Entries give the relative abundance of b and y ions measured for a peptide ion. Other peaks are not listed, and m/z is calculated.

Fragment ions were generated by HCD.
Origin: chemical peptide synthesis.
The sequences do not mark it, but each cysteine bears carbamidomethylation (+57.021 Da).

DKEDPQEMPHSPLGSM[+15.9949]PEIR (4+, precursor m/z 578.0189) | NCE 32
<pre>
175.119,70 = y1+;
244.129,50 = b2+;
257.653,140 = y4++;
288.203,230 = y2+;
357.159,20 = b6++;
373.172,50 = b3+;
417.246,70 = y3+;
421.680,40 = b7++;
488.199,200 = b4+;
514.298,999 = y4+;
604.256,20 = b10++;
647.772,70 = b11++;
661.334,40 = y5+;
696.298,40 = b12++;
752.840,90 = b13++;
781.351,130 = b14++;
824.867,60 = b15++;
842.353,70 = b7+;
973.393,40 = b8+;
1294.537,20 = b11+
</pre>

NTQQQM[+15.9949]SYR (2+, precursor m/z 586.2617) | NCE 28
<pre>
175.119,358 = y1+;
216.098,434 = b2+;
344.156,170 = b3+;
414.687,132 = y6++;
425.214,339 = y3+;
478.716,151 = y7++;
529.240,189 = y8++;
572.250,547 = y4+;
700.308,584 = y5+;
828.367,999 = y6+;
956.425,584 = y7+
</pre>

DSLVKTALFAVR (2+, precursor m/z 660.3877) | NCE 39
<pre>
175.119,250 = y1+;
203.066,260 = b2+;
274.187,30 = y2+;
316.150,330 = b3+;
345.224,70 = y3+;
415.219,50 = b4+;
453.282,100 = y8++;
492.293,130 = y4+;
502.816,20 = y9++;
602.874,20 = y11++;
605.377,150 = y5+;
644.361,30 = b6+;
676.414,380 = y6+;
777.462,999 = y7+;
905.557,879 = y8+;
1004.625,280 = y9+;
1117.709,30 = y10+
</pre>

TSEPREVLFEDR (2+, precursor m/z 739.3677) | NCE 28
<pre>
175.119,375 = y1+;
290.146,250 = y2+;
580.807,999 = y9++;
1188.589,250 = b10+;
1303.616,250 = b11+
</pre>

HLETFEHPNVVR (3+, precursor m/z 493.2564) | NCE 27
<pre>
175.119,91 = y1+;
251.150,318 = b2+;
292.679,454 = y5++;
361.209,136 = y6++;
447.709,363 = b7++;
487.299,91 = y4+;
499.264,45 = y8++;
549.788,136 = y9++;
584.352,999 = y5+;
602.791,45 = b10++;
614.309,500 = y10++;
628.309,45 = b5+;
670.852,409 = y11++;
721.410,136 = y6+;
757.352,409 = b6+;
894.410,91 = b7+
</pre>

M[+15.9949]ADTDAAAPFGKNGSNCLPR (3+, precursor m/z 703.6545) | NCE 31
<pre>
175.119,60 = y1+;
219.080,380 = b2+;
272.172,190 = y2+;
334.107,180 = b3+;
385.256,30 = y3+;
435.154,60 = b4+;
523.264,50 = y9++;
545.286,40 = y4+;
550.181,40 = b5+;
551.775,180 = y10++;
621.218,30 = b6+;
625.309,100 = y11++;
659.329,80 = y5+;
673.835,999 = y12++;
692.256,30 = b7+;
709.354,380 = y13++;
744.872,160 = y14++;
746.361,60 = y6+;
763.293,30 = b8+;
780.391,200 = y15++;
803.383,260 = y7+;
837.904,150 = y16++;
888.428,150 = y17++;
917.426,450 = y8+;
945.942,180 = y18++;
981.460,70 = y19++;
1045.521,70 = y9+;
1102.542,210 = y10+;
1249.611,80 = y11+;
1346.663,360 = y12+;
1417.700,50 = y13+;
1488.738,20 = y14+
</pre>

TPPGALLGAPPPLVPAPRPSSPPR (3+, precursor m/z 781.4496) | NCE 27
<pre>
199.108,100 = b2+;
353.182,10 = b4+;
424.219,50 = b5+;
531.296,20 = y10++;
537.303,90 = b6+;
650.387,160 = b7+;
707.409,40 = b8+;
734.425,60 = y14++;
778.446,240 = b9+;
782.952,999 = y15++;
818.470,150 = y16++;
846.981,639 = y17++;
903.523,260 = y18++;
960.065,120 = y19++;
995.583,20 = y20++;
1024.094,40 = y21++;
1072.621,320 = y22++
</pre>

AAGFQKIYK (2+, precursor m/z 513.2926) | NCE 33
<pre>
143.081,839 = b2+;
147.113,999 = y1+;
200.103,180 = b3+;
310.176,470 = y2+;
347.171,90 = b4+;
413.745,160 = y6++;
423.260,160 = y3+;
442.255,749 = y7++;
475.230,50 = b5+;
477.774,599 = y8++;
551.355,280 = y4+;
603.325,80 = b6+;
679.414,390 = y5+;
716.409,170 = b7+;
826.482,180 = y6+;
879.472,130 = b8+;
883.504,609 = y7+;
954.541,110 = y8+
</pre>

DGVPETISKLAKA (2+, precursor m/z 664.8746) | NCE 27
<pre>
173.056,20 = b2+;
218.150,30 = y2+;
272.124,70 = b3+;
289.187,10 = y3+;
529.316,999 = y10++;
578.850,20 = y11++;
607.361,30 = y12++;
617.398,30 = y6+;
730.482,20 = y7+;
831.530,50 = y8+;
960.572,20 = y9+;
1057.625,220 = y10+;
1111.599,10 = b11+
</pre>

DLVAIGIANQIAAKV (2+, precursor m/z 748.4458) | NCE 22
<pre>
229.118,220 = b2+;
246.181,509 = y2+;
317.218,250 = y3+;
328.187,400 = b3+;
388.255,340 = y4+;
399.224,889 = b4+;
501.340,90 = y5+;
512.308,569 = b5+;
549.338,60 = y11++;
569.329,280 = b6+;
584.856,120 = y12++;
629.398,40 = y6+;
634.390,90 = y13++;
682.413,230 = b7+;
689.906,140 = b14++;
743.441,220 = y7+;
753.451,150 = b8+;
814.478,370 = y8+;
867.493,90 = b9+;
927.562,170 = y9+;
984.584,999 = y10+;
995.552,90 = b10+;
1097.668,240 = y11+;
1108.636,170 = b11+;
1168.705,220 = y12+;
1179.673,130 = b12+;
1250.710,230 = b13+;
1267.773,20 = y13+
</pre>

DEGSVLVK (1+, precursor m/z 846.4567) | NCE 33
<pre>
147.113,490 = y1+;
245.077,509 = b2+;
246.181,545 = y2+;
302.098,545 = b3+;
359.265,944 = y3+;
389.130,999 = b4+;
458.334,218 = y4+;
488.199,818 = b5+;
545.366,109 = y5+;
601.283,690 = b6+;
602.387,254 = y6+;
700.351,109 = b7+;
731.430,200 = y7+
</pre>

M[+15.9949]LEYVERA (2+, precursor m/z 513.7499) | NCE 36
<pre>
246.156,170 = y2+;
261.127,240 = b2+;
375.199,230 = y3+;
390.169,180 = b3+;
469.226,40 = b7++;
474.267,300 = y4+;
637.330,809 = y5+;
766.373,999 = y6+;
879.457,250 = y7+
</pre>

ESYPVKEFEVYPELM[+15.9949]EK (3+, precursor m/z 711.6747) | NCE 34
<pre>
147.113,78 = y1+;
217.082,78 = b2+;
276.155,59 = y2+;
380.145,20 = b3+;
381.689,529 = y6++;
423.191,176 = y3+;
463.220,59 = y7++;
536.275,274 = y4+;
665.317,176 = y5+;
762.370,999 = y6+;
833.404,39 = b7+;
877.440,20 = y14++;
925.434,176 = y7+;
980.472,39 = b8+;
1024.502,39 = y8+;
1109.515,118 = b9+;
1208.583,39 = b10+
</pre>